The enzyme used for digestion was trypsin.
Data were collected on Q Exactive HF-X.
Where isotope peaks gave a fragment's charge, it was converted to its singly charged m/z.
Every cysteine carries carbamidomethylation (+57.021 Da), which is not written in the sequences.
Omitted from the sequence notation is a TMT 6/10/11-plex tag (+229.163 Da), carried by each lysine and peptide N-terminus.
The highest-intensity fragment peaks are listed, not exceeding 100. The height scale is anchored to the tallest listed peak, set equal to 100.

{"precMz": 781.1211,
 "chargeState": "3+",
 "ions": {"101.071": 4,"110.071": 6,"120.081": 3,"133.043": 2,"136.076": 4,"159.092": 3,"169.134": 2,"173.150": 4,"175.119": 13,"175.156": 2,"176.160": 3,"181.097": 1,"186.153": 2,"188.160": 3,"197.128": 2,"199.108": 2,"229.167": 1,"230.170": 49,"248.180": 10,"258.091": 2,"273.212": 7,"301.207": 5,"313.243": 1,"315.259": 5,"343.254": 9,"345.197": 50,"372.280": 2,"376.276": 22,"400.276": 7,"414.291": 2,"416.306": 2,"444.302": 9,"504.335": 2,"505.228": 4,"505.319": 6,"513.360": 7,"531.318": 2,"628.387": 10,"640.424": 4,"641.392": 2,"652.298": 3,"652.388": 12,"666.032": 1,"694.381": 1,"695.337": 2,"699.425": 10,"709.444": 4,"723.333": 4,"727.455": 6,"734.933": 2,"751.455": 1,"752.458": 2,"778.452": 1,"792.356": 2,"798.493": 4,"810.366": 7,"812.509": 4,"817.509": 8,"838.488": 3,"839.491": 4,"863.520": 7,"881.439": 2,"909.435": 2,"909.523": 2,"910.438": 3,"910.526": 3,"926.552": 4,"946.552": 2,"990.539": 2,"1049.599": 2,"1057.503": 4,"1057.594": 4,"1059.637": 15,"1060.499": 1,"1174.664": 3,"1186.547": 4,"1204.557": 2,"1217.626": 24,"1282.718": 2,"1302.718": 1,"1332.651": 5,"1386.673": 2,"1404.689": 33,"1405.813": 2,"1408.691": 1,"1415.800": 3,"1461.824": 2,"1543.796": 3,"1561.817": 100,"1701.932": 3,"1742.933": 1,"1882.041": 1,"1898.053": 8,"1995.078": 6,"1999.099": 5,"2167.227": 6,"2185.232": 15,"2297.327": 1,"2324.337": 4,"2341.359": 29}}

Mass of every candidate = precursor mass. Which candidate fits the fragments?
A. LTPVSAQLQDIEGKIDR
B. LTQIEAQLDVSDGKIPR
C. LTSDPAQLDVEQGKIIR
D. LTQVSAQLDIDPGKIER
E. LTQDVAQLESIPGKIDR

LTPVSAQLQDIEGKIDR, option A.

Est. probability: 99%
Peak annotations: immonium Q (101.071), y1 (175.119), cleaved tag (230.170), a1 (315.259), b1 (343.254), a2 (416.306), b2 (444.302), a3 (513.360), b4 (640.424), b5-H2O (709.444), b5 (727.455), b6 (798.493), y5 (817.509), b7-NH3 (909.523), b7 (926.552), y6 (946.552), y7 (1059.637), y8 (1174.664), b10 (1282.718), y9 (1302.718), y10 (1415.800), y13 (1701.932), y15 (1898.053), y16 (1999.099), b16 (2167.227), prec (2341.359)